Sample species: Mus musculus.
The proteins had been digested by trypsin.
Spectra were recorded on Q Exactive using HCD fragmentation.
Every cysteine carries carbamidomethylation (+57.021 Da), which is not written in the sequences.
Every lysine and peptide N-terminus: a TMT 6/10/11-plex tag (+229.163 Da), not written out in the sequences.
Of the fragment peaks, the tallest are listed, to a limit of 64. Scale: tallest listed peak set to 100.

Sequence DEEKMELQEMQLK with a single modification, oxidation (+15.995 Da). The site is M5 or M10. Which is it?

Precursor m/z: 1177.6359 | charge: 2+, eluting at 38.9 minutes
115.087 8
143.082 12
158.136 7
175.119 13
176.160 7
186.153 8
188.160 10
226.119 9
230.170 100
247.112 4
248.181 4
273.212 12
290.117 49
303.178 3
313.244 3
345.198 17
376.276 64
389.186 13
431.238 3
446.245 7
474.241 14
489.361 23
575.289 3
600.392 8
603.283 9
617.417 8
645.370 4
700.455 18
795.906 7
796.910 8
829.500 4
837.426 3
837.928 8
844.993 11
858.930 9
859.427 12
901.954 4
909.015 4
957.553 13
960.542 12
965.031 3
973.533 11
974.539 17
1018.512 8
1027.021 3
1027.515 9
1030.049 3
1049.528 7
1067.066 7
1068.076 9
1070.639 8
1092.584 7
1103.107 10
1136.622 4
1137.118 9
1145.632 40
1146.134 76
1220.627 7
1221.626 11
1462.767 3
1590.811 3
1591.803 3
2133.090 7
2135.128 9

It is on M10, making the peptide DEEKMELQEM[Oxidation]QLK. What is seen for b9^2 at 795.906, b6 at 1220.627 and b9 at 1590.811 fits M10 and does not fit M5.

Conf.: near certain
Peak annotations: tag ion at 230.170 | parent-CH4SO^2+i at 1146.134 | y1 at 376.276 | parent-CH4SO^2 at 1145.632 | y2 at 489.361 | y4-CH4SO at 700.455 | b1 at 345.198 | b2 at 474.241 | int(M[Oxidation]QL) at 389.186 | y6-CH4SO at 957.553 | b4 at 960.542 | b3 at 603.283 | y7-CH4SO at 1070.639 | y3-NH3 at 600.392 | y3 at 617.417 | b9^2 at 795.906 | a2 at 446.245 | b6 at 1220.627 | y5-CH4SO at 829.500 | b9+i at 1591.803 | a3 at 575.289 | b9 at 1590.811